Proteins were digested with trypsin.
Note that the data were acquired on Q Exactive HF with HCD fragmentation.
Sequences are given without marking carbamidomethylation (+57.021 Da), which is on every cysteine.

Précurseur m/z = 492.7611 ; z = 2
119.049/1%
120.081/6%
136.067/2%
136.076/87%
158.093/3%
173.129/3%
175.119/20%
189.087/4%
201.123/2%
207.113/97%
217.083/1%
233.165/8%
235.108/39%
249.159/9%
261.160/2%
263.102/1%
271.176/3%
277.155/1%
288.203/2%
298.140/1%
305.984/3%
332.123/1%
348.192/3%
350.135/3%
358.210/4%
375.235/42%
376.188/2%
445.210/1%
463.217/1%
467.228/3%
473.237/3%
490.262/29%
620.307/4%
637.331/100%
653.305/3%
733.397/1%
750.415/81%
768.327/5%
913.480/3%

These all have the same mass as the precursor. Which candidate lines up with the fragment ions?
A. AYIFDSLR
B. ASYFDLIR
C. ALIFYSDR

AYIFDSLR, option A. Match counts for b and y ions: 9 for A, 3 for B and 2 for C.

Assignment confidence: 99%
Fragment ions: 120.081 -> Imm-F | 136.076 -> Imm-Y | 158.093 -> y1-NH3 | 173.129 -> int(SL-CO) | 175.119 -> y1 | 201.123 -> int(SL) | 207.113 -> a2 | 233.165 -> int(IF-CO) | 235.108 -> b2 | 249.159 -> int(YI-CO) | 261.160 -> int(IF) | 263.102 -> int(FD) | 271.176 -> y2-NH3 | 277.155 -> int(YI) | 288.203 -> y2 | 332.123 -> int(FDS-H2O) | 348.192 -> b3 | 350.135 -> int(FDS) | 358.210 -> y3-NH3 | 375.235 -> y3 | 376.188 -> int(IFD) | 463.217 -> int(IFDS) | 473.237 -> y4-NH3 | 490.262 -> y4 | 620.307 -> y5-NH3 | 637.331 -> y5 | 750.415 -> y6 | 913.480 -> y7